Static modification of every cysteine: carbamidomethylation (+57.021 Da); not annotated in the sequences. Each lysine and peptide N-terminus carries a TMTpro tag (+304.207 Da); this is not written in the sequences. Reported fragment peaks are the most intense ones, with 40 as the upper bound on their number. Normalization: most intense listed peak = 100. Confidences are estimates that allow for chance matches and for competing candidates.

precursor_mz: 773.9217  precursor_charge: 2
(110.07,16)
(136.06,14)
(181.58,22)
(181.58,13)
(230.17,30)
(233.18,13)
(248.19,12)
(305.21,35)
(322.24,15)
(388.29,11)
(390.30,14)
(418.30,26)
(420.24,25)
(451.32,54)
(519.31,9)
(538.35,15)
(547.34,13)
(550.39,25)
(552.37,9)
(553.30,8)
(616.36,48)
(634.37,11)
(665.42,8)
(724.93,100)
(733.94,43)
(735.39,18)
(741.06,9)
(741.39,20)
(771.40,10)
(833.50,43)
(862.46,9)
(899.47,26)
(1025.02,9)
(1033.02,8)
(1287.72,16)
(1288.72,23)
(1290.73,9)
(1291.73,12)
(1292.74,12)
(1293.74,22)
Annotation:
y1 +K 451.32
y2 +V 550.39
y3 +D 665.42
y5 +PA 833.50
b1 +L 418.30
b2 +E 547.34
b3-H3PO4 616.36
b6-H3PO4 899.47
a1 390.30
prec-H3PO4^2 724.93
intact tag 305.21
Call: LES[+79.9663]PADVK (prob. 0.99)
Modifications: phosphorylation on S3; Intensity explained: 47%; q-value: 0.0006; Protein's organism: Mus musculus; Observed mass: 1545.829 Da; Stretches of unproven order: P4-A5

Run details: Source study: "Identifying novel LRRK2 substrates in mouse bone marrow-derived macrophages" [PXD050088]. The sample was obtained from Mus musculus. Cells lysed in urea buffer, reduced, alkylated, digested with LysC and trypsin, TMTpro 16-plex labelled and pooled. Phosphopeptides enriched by sequential metal oxide affinity chromatography (SMOAC), basic reversed-phase fractionated, analysed on an Orbitrap Eclipse with HCD MS2 or SPS MS3. The protease used was trypsin. How were the spectra acquired? On Orbitrap Eclipse, using HCD.